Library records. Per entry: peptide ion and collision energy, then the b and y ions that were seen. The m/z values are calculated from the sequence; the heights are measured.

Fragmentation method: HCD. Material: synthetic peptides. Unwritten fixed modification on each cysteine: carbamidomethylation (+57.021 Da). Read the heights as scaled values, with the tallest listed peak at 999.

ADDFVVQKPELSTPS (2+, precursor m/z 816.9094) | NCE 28
[187.071, 20] [b2];
[203.103, 999] [y2];
[302.098, 160] [b3];
[304.150, 100] [y3];
[449.167, 150] [b4];
[548.235, 190] [b5];
[647.304, 80] [b6];
[730.362, 60] [y7];
[775.362, 50] [b7];
[858.457, 70] [y8];
[903.457, 20] [b8];
[986.515, 50] [y9];
[1085.584, 110] [y10];
[1129.552, 20] [b10];
[1184.652, 30] [y11];
[1242.636, 30] [b11];
[1329.668, 20] [b12];
[1430.716, 60] [b13]

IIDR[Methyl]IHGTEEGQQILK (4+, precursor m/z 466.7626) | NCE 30
[147.113, 929] [y1];
[227.175, 150] [b2];
[260.197, 669] [y2];
[373.281, 480] [y3];
[381.735, 100] [b6++];
[460.769, 440] [b8++];
[501.340, 460] [y4];
[525.291, 969] [b9++];
[546.625, 999] [y14+++];
[584.320, 699] [y15+++];
[589.812, 719] [b10++];
[618.323, 919] [b11++];
[625.403, 100] [b5];
[682.352, 599] [b12++];
[686.420, 110] [y6];
[746.381, 130] [b13++];
[762.462, 470] [b6]

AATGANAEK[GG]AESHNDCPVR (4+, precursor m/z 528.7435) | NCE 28
[143.081, 270] [b2];
[175.119, 50] [y1];
[244.129, 60] [b3];
[371.240, 80] [y3];
[449.203, 60] [y7++];
[476.221, 70] [y11+++];
[492.719, 190] [y8++];
[531.271, 110] [y4];
[542.914, 60] [y13+++];
[557.241, 110] [y9++];
[580.929, 140] [y14+++];
[592.759, 460] [y10++];
[604.608, 180] [y15+++];
[623.615, 350] [y16+++];
[646.298, 110] [y5];
[657.298, 999] [y17+++];
[680.977, 140] [y18+++];
[713.828, 320] [y11++];
[760.341, 80] [y6];
[778.350, 240] [y12++];
[813.868, 270] [y13++];
[870.890, 240] [y14++];
[906.408, 80] [y15++];
[934.919, 100] [y16++]

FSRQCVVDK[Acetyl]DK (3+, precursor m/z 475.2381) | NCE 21
[147.113, 20] [y1];
[235.108, 20] [b2];
[260.137, 20] [b4++];
[262.140, 30] [y2];
[323.674, 120] [y5++];
[340.153, 270] [b5++];
[373.208, 20] [y6++];
[389.687, 360] [b6++];
[391.209, 20] [b3];
[432.245, 90] [y3];
[439.221, 80] [b7++];
[453.223, 10] [y7++];
[496.735, 40] [b8++];
[519.267, 40] [b4];
[547.272, 549] [y4];
[595.303, 160] [y9++];
[638.819, 509] [y10++];
[646.341, 999] [y5];
[679.298, 190] [b5];
[745.409, 100] [y6];
[778.366, 220] [b6];
[877.435, 10] [b7];
[905.440, 10] [y7]

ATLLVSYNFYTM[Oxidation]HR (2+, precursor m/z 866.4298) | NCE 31
[173.092, 92] [b2];
[175.119, 240] [y1];
[286.176, 592] [b3];
[312.178, 166] [y2];
[399.260, 666] [b4];
[459.213, 111] [y3];
[498.329, 111] [b5];
[560.261, 204] [y4];
[574.253, 37] [y8++];
[617.769, 92] [y9++];
[667.303, 92] [y10++];
[723.324, 278] [y5];
[780.387, 55] [y12++];
[870.393, 240] [y6];
[984.436, 351] [y7];
[1147.499, 296] [y8];
[1234.531, 999] [y9];
[1333.599, 555] [y10];
[1446.683, 74] [y11]